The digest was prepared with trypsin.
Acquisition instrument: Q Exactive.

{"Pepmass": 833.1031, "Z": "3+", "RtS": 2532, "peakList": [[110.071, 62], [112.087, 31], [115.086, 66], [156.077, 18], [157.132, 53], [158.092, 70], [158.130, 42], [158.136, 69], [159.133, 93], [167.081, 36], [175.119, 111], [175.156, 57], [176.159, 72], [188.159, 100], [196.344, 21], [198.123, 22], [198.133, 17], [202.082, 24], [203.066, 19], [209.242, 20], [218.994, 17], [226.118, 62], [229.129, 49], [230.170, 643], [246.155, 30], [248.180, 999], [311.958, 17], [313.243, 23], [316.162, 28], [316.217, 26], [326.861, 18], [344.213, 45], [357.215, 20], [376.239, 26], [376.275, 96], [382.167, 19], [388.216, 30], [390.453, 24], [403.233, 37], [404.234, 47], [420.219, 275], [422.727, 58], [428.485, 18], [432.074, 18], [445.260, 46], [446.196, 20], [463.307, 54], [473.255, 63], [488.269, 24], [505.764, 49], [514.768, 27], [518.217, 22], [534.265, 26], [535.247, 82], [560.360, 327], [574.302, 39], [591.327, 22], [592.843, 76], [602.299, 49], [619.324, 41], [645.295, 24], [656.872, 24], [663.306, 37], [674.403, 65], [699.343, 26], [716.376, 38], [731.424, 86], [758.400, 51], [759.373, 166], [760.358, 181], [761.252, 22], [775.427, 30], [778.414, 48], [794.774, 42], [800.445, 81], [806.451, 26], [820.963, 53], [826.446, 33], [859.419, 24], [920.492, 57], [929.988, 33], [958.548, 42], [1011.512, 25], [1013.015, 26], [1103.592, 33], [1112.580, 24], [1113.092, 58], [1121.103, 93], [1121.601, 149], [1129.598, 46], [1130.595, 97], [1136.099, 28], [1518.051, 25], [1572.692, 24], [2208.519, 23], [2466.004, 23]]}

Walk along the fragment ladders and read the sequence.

The precursor sits at m/z 833.1031 with charge 3+, so the neutral mass is 2496.287 Da.

The y ladder begins at 19.018 (water plus a proton) and is read from the C-terminus:
y1 376.275: +357.257 = K(+229.16)
y2 463.307: +87.032 = S
y3 560.360: +97.053 = P
y4 674.403: +114.043 = N
y5 731.424: +57.021 = G
y7 958.548: +227.124 = a gap that may be A + R, or L/I + N, or Q + V (this step gives no order)
Delta mass, final y ion to intact peptide (MH+): 1538.75 = an unread stretch

Beginning at a proton (1.007), read the b ions from the N-terminus:
b1 344.213: +343.206 = N with the terminal +229.16
b2 473.255: +129.042 = E
b3 602.299: +129.044 = E
b4 758.400: +156.101 = R

The complement of y 958.548 lies 781.35 from b 758.400: an unread stretch

From these steps alone: [+229.1629]-NEER(781.35 Da)(227.124 Da)GNPSK[+229.1629].

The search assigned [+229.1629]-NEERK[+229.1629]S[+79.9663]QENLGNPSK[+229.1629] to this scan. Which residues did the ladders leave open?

781.35: K[+229.1629]S[+79.9663]QE, 781.357 by calculation
227.124: NL, 227.127 by calculation
The peptide's calculated mass is 2496.294 Da.

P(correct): 99%
Peak labels: whole tag at 230.170 | y3 at 560.360 | y1 at 376.275 | y5 at 731.424 | precursor-H3PO4+++ at 800.445 | b6-H3PO4++ at 592.843 | y4 at 674.403 | b2 at 473.255 | b12-H3PO4++ at 920.492 | y2 at 463.307 | b4 at 758.400 | b3 at 602.299 | b9-H3PO4++ at 778.414 | a2 at 445.260 | b1 at 344.213 | y7 at 958.548 | a3 at 574.302 | immonium R-NH3 at 112.087 | a1 at 316.217 | b7-H3PO4++ at 656.872